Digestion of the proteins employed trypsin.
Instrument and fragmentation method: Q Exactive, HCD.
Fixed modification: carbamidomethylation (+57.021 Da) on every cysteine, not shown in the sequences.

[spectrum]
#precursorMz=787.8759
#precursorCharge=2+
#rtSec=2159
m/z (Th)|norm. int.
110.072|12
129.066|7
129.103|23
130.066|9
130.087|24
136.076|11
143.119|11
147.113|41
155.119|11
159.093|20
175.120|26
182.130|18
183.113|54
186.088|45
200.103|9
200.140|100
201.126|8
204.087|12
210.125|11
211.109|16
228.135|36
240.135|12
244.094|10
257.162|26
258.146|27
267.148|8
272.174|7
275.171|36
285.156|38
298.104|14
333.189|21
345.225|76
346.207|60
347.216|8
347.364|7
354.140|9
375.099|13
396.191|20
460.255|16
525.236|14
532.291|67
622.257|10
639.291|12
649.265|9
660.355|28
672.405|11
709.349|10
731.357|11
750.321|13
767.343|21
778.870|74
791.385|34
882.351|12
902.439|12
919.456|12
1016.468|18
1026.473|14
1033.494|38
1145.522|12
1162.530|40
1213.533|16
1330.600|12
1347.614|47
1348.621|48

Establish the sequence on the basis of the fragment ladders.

From precursor m/z 787.8759 and charge 2+, the neutral mass comes to 1573.737 Da.

y ions in order from the C-terminus, measured from water plus a proton (19.018):
y1 147.113: +128.095 = K
y2 275.171: +128.058 = Q
y3 346.207: +71.036 = A
y4 532.291: +186.084 = W
y5 660.355: +128.064 = Q
y6 791.385: +131.030 = M
y7 919.456: +128.071 = Q
y8 1033.494: +114.038 = N
y9 1162.530: +129.036 = E
y11 1347.614: +185.084 = maybe A + N, or G + Q; order not shown
Between the last y ion and the whole peptide (MH+): 227.13 = maybe A + R, or L/I + N, or Q + V; order not shown

b series, reading in from the N-terminus, initial value a proton (1.007):
b2 228.135: +227.128 = maybe A + R, or L/I + N, or Q + V; order not shown
b3 285.156: +57.021 = G

Given the precursor mass, the b ion at 285.156 and the y ion at 1162.530 break bonds that are 128.07 apart: Q

Reading, N- to C-terminus: (227.128 Da)GQENQMQWAQK (unresolved stretches are given as masses).

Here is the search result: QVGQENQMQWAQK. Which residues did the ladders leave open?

227.128: QV, 227.127 by calculation
The whole peptide comes to 1573.731 Da, against 1573.737 measured.

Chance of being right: 0.99
Peak annotations:
- y1, 147.11
- y2, 275.17
- y3, 346.21
- y4, 532.29
- y5, 660.36
- y6, 791.39
- y6^2+, 396.19
- y7, 919.46
- y8, 1033.49
- y9, 1162.53
- y11, 1347.61
- b2, 228.14
- b3, 285.16
- y1-H2O, 129.10
- y1-NH3, 130.09
- y2-NH3, 258.15
- y8-NH3, 1016.47
- y9-NH3, 1145.52
- y11-NH3, 1330.60
- b2-H2O, 210.13
- b2-NH3, 211.11
- b3-H2O, 267.15
- b5-NH3, 525.24
- b7-NH3, 767.34
- a2, 200.14
- a3, 257.16
- precursor-H2O^2+, 778.87
- int(GQ), 186.09
- int(AQ), 200.10
- int(EN), 244.09
- imm. W, 159.09
- y11 isotope, 1348.62